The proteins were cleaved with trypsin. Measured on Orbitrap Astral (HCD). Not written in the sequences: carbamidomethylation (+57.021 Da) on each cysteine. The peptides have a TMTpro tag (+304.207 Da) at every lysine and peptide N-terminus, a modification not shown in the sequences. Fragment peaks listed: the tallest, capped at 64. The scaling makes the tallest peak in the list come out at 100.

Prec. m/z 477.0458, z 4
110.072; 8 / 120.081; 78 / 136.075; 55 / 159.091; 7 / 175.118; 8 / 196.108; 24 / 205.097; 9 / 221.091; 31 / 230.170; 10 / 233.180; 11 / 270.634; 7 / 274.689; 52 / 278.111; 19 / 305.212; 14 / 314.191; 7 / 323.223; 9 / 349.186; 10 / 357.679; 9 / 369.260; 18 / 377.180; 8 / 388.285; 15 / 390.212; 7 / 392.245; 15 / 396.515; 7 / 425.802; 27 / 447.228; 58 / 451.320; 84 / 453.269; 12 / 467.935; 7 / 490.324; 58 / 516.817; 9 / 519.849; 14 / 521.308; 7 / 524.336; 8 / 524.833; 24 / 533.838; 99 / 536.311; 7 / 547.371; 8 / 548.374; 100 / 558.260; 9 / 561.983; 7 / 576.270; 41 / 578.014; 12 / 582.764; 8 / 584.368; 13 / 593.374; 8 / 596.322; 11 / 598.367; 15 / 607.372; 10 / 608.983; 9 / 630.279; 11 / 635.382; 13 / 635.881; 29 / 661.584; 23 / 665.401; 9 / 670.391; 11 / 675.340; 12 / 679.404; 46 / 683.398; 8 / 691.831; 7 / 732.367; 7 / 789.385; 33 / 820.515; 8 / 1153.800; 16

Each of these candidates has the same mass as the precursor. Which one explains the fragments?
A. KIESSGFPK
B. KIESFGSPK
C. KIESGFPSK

Option B: KIESFGSPK. b and y ion matches: 8 for A, 10 for B and 6 for C.

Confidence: confident
Peak annotations: y1 +K = 451.320; y2 +P = 548.374; y2²⁺ = 274.689; b1²⁺ +K = 369.260; b2²⁺ +I = 425.802; b3²⁺ +E = 490.324; b4²⁺ +S = 533.838; b5²⁺ +F = 607.372; b6²⁺ +G = 635.881; b7²⁺ +S = 679.404; b4-H2O²⁺ = 524.833; b5-H2O²⁺ = 598.367; b7-H2O²⁺ = 670.391; internal FG = 205.097; immonium F = 120.081; cleaved tag = 305.212